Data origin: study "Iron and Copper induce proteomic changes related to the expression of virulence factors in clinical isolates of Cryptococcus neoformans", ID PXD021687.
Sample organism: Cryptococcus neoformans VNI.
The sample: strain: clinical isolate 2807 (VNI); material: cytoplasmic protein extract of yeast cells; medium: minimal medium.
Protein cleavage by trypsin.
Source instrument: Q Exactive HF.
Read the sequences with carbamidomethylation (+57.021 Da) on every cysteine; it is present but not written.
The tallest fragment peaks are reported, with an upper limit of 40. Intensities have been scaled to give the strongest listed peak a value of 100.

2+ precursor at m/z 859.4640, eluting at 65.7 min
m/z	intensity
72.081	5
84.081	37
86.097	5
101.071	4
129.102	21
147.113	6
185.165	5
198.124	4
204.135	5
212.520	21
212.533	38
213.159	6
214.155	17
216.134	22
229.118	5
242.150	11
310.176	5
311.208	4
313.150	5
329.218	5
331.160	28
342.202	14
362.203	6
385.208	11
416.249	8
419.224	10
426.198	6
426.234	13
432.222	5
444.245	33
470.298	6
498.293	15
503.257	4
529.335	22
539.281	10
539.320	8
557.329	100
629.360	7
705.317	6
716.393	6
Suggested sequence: SKDILPQGYSPLGGTGK (0.99)
Modifications: none
Formula: C76H124N20O25
Calculated monoisotopic mass: 1716.9046 Da
Bonds covered: 10 of 16
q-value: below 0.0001
Taxon: Cryptococcus neoformans
Observed mass: 1716.913 Da
Peak assignments:
84.081,imm K-NH3
86.097,imm L/I
101.071,imm Q
129.102,y1-H2O
147.113,y1
198.124,b2-H2O
204.135,y2
216.134,b2
229.118,int. DI
313.150,b3-H2O
331.160,b3
342.202,int. DIL
362.203,y4
416.249,a4
419.224,y5
426.234,b4-H2O
444.245,b4
470.298,int. KDIL
529.335,a5
539.320,b5-H2O
557.329,b5
629.360,y7
716.393,y8